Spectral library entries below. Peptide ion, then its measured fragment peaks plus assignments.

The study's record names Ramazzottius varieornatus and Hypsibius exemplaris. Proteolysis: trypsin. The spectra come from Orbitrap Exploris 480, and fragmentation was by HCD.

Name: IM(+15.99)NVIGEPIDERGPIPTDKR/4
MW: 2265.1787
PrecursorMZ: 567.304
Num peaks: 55
157.966 7
175.119 24 y1+
180.102 39
183.149 16
186.124 22 NV-CO internal
187.071 16 GE internal
197.129 7 b2-CH4SO+
214.119 18 NV internal
260.198 8
261.127 25 b2+
297.157 16
303.215 100 y2+
308.673 28 y5++
361.154 16 M(+15.99)NV internal
362.153 8
375.172 23 b3+
418.235 7 y3+
425.743 13
446.245 15 a4+
474.238 45 b4+
498.609 47 y13+++
519.293 9 y4+
530.241 8
552.281 8
553.436 7
556.346 26
584.823 37 y10++
616.340 53 y5+
627.313 8 b6-NH3+
642.338 32 y11++
683.318 8
698.885 17 y12++
710.902 9
711.402 11 y6-H2O+
742.905 10
743.403 28
747.409 81 y13++
767.926 12
768.421 13
773.388 10 b7+
784.367 13
791.412 8
799.928 30
800.427 44
840.446 42 y15++
850.485 10
866.429 10
896.989 25 y16++
947.390 7
981.474 12
1191.595 18
1377.649 11
1378.669 9
1797.344 8
1913.786 8
Confidence: 0.99